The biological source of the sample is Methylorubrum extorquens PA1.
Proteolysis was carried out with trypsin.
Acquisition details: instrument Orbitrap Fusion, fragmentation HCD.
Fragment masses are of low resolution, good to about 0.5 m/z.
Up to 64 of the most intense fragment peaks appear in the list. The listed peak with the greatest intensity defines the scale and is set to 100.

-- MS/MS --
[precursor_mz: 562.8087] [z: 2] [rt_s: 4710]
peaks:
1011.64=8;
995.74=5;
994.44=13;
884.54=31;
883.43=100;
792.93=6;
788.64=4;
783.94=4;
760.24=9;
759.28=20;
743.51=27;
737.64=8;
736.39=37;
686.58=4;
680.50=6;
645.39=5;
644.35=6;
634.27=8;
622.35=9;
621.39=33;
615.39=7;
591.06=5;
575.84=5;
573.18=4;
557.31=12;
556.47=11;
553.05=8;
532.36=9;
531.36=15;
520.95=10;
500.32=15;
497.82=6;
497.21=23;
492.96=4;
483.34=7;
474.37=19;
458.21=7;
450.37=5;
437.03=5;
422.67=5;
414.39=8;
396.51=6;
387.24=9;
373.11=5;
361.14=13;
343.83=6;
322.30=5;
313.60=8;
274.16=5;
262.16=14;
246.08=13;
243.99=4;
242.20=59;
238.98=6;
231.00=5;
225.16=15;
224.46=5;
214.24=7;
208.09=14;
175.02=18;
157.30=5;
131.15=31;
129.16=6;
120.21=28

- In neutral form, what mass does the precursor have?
  Taking the proton mass 1.00728 off the m/z and then multiplying by 2 gives 1123.603 Da.

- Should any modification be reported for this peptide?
  The answer is no.

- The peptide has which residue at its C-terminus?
  It is arginine (R).

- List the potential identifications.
  1. IQFDFLVSR 99%

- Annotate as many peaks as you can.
  y1+: 175.02
y2+: 262.16
y4+: 474.37
y5+: 621.39
y6+: 736.39
y7+: 883.43
y8+: 1011.64
b2+: 242.20
y8-NH3+: 994.44
b2-NH3+: 225.16
b5-NH3+: 634.27
a2+: 214.24
y3+ or a3+: 361.14
imm. F: 120.21
y5+ isotope: 622.35
y7+ isotope: 884.54

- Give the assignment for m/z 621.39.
  The peak at m/z 621.39 is y5+: the last 5 residues (FLVSR), charge 1+.

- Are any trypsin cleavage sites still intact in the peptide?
  None.